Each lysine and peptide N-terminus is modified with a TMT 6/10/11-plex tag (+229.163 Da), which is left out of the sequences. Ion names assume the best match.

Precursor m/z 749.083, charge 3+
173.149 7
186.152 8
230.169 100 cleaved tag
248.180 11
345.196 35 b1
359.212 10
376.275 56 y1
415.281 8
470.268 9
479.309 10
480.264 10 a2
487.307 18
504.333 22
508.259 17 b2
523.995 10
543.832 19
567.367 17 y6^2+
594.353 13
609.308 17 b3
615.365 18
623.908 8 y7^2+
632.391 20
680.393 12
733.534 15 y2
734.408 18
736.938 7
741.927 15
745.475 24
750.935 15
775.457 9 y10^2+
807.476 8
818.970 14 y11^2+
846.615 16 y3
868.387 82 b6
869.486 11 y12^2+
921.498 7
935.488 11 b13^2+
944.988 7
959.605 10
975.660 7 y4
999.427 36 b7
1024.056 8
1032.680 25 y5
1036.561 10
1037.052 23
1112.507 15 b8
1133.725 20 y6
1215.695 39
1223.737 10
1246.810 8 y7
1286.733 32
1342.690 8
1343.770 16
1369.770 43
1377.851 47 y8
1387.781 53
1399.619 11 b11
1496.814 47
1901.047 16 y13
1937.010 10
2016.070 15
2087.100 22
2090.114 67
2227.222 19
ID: DYTSGDMLTGELKK
Assignment confidence: 0.99
Modifications: only the fixed ones
Bond coverage: 12 of 13
Protein match: Tryptophan--tRNA ligase, cytoplasmic (WARS1, A0A8C0MJL8)
Neutral mass: 2244.227 Da
Residues the ladder does not order: G5-D6

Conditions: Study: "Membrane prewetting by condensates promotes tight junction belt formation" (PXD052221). The analysed material came from Canis lupus familiaris. Protease for the digest: trypsin. Run on Orbitrap Fusion Lumos.